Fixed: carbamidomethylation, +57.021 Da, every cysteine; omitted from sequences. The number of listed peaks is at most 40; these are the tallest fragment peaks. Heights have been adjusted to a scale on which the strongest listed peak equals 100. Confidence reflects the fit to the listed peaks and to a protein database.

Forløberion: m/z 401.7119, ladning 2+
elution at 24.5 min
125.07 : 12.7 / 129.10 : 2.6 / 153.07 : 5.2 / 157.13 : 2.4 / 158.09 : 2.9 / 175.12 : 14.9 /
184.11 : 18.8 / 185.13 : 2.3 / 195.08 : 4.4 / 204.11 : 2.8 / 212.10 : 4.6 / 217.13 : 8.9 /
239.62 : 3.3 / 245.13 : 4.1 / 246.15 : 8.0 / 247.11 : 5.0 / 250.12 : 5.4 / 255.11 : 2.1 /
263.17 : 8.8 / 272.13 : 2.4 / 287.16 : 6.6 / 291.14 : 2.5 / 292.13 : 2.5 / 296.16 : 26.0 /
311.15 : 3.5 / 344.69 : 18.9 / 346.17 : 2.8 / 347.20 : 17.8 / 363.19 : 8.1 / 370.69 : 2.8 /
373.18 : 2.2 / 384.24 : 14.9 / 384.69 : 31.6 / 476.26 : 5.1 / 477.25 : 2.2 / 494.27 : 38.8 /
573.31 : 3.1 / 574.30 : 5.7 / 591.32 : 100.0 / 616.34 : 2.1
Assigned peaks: y1 +R 175.12, y2 +A 246.15, y3 +T 347.20, y4 +F 494.27, y5 +P 591.32, y5++ 296.16, y6++ +P 344.69, b2 +NP 212.10, y1-NH3 158.09, y4-H2O 476.26, y5-H2O 573.31, y5-NH3 574.30, y5-H2O++ 287.16, b2-NH3 195.08, b3-H2O 291.14, b3-NH3 292.13, a2 184.11, int(PF-CO) 217.13, int(PF) 245.13, int(PFT) 346.17
Proposed sequence: NPPFTAR - 99%
Calculated monoisotopic mass: 801.4133 Da
Matched intensity: 71%
Bonds covered: 6 of 6
Organism: Homo sapiens
Measured neutral mass: 801.409 Da

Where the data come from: Sample organism: Homo sapiens. The proteins were cleaved with trypsin. Precursor fragmentation: HCD.